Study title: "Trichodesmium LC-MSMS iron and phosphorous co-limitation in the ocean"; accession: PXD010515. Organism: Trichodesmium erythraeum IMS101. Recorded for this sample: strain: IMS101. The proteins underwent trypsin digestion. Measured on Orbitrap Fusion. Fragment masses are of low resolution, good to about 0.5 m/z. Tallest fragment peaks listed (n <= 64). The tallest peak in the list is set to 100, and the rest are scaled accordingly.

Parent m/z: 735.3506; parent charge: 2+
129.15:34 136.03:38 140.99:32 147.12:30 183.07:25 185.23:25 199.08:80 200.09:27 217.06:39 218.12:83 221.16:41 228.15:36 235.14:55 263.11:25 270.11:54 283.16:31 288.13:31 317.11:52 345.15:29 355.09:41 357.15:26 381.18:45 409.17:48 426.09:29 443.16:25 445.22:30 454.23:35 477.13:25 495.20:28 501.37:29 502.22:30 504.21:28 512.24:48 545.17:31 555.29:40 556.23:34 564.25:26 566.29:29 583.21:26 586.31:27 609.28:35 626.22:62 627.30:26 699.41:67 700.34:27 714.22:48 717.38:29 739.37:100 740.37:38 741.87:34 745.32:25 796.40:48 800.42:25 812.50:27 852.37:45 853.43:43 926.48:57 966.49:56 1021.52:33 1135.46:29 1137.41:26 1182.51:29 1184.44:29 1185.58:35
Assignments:
y1 147.12
y2 218.12
y3 381.18
y4 512.24
y5 626.22
y6 739.37
y7 852.37
y8 966.49
y10 1182.51
b3 288.13
b5 504.21
y1-18 129.15
y4-17 495.20
b2-18 140.99
b3-18 270.11
b4-18 357.15
immonium Y 136.03
y5+i 627.30
y6+i 740.37
Best hit: ASESENLLNMYAK
ID confidence: 0.99
Calculated monoisotopic mass: 1468.6868 Da; Precursor error: -0.1 ppm; Intensity explained: 34%; Observed mass: 1468.687 Da; Order not shown by the fragments: A1-E3, S4-E5